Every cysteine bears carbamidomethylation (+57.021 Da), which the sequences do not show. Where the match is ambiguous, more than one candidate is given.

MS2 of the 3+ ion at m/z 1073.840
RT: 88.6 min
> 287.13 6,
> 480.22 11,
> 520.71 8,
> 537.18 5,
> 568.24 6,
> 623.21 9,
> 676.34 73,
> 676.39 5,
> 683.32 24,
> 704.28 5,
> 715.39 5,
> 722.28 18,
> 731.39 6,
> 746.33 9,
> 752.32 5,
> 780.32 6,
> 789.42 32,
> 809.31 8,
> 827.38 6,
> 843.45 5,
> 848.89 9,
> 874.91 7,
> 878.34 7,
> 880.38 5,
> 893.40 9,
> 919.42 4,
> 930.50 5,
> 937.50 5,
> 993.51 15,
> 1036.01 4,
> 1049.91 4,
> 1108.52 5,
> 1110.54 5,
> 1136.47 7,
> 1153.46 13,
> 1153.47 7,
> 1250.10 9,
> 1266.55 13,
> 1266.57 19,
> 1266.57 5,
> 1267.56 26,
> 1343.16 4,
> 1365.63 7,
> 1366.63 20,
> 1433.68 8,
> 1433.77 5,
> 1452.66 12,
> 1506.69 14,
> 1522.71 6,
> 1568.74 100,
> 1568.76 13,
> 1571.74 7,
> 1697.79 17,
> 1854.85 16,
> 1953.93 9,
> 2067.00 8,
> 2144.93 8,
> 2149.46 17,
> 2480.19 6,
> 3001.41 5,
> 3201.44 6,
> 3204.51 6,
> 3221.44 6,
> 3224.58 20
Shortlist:
  AMM[+15.9949]EGSVSSGSLLVSAQPYAEDGFLPVSMSR (50%)
  AM[+15.9949]MEGSVSSGSLLVSAQPYAEDGFLPVSMSR (40%)
Measured neutral mass: 3218.498 Da
Peak identities, taking the likeliest candidate: 287.13 -> int. SAQ, 480.22 -> y4, 623.21 -> b6, 676.34 -> y6, 704.28 -> b7-H2O, 722.28 -> b7, 789.42 -> y7, 809.31 -> b8, 848.89 -> y15++, 878.34 -> b9-H2O, 919.42 -> y17-NH3++, 993.51 -> y9, 1108.52 -> y10, 1153.47 -> b12, 1266.57 -> b13, 1365.63 -> b14, 1452.66 -> b15, 1568.74 -> y14, 1854.85 -> y17, 1953.93 -> y18, 2067.00 -> y19, 2480.19 -> y24-H2O

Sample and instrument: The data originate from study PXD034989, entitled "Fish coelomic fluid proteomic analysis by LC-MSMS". The sample was digested using trypsin. Instrument | timsTOF Pro.